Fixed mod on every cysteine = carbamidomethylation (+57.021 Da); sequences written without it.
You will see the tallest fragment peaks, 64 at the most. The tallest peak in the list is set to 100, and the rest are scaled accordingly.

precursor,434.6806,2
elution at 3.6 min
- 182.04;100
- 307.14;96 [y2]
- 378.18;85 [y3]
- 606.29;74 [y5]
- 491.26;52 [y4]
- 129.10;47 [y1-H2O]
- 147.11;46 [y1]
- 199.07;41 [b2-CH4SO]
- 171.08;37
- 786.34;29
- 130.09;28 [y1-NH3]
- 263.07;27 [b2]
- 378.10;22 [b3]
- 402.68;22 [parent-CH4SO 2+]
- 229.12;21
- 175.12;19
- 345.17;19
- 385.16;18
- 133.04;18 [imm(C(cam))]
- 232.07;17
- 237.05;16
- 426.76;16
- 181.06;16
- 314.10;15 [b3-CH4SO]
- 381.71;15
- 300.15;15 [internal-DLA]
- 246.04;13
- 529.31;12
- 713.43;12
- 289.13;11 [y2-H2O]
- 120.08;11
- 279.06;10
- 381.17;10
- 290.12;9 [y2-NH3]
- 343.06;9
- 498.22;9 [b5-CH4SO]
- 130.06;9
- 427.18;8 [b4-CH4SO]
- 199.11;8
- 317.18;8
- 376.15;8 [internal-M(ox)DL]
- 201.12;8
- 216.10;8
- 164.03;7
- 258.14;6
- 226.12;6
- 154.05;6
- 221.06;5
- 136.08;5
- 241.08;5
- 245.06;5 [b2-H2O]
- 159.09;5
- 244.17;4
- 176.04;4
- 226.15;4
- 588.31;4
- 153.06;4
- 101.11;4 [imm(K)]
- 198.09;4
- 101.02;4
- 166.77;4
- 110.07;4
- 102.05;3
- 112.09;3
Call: DM(ox)DLACK
Estimated probability: 99%
Could also be: n/a
PTMs: oxidation on M2
Elemental formula: C33H57N9O14S2
Calculated mass: 867.3466 Da
Error: +0.0 ppm
Bond coverage: 5 of 6
Neutral mass: 867.347 Da
Order not fixed by the main ion series: D1-M2

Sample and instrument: The digesting enzyme was trypsin. Spectra from Orbitrap Fusion Lumos.